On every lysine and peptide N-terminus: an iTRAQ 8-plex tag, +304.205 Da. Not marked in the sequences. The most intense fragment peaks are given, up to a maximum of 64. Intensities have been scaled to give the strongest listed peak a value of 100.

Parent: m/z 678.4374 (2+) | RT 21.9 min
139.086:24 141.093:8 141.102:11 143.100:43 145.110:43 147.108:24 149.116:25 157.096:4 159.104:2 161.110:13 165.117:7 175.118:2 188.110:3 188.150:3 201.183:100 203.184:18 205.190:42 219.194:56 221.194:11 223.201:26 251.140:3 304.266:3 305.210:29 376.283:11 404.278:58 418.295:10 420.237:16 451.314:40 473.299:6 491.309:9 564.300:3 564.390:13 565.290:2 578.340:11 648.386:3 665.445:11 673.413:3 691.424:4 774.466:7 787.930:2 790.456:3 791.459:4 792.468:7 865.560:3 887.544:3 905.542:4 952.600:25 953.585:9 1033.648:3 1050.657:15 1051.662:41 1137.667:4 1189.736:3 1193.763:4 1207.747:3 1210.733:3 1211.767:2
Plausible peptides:
1. VSSLTLK (0.99)
Mods: only the fixed ones; Formula: C47[13C]14H110N14[15N]2O17; Theoretical neutral mass: 1354.8645 Da; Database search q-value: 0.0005; Neutral mass: 1354.860 Da; Residues whose order the peaks leave open: none
Ions assigned: y1 (451.314), y3 (665.445), y5 (865.560), b1 (404.278), b2 (491.309), b3 (578.340), b4 (691.424), b5 (792.468), b2-H2O (473.299), b4-H2O (673.413), b5-H2O (774.466), b6-H2O (887.544), a1 (376.283), cleaved tag (305.210)

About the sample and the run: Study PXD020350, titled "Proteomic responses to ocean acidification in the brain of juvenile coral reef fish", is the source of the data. Organism of origin: Acanthochromis polyacanthus. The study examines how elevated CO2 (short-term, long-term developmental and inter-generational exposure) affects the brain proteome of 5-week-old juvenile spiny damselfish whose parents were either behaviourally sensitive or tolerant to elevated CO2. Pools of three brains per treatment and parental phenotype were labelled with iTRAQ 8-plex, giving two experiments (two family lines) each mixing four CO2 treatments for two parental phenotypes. Recorded for this sample: material: whole brain; time: juvenile, 5 weeks old; extract: protein, tryptic peptides, SCX fractionated; mixed channels: control and elevated CO2 (short-term, long-term, inter-generational) for sensitive and tolerant parental phenotypes. Proteolysis was carried out with trypsin. Data were collected on Q Exactive HF.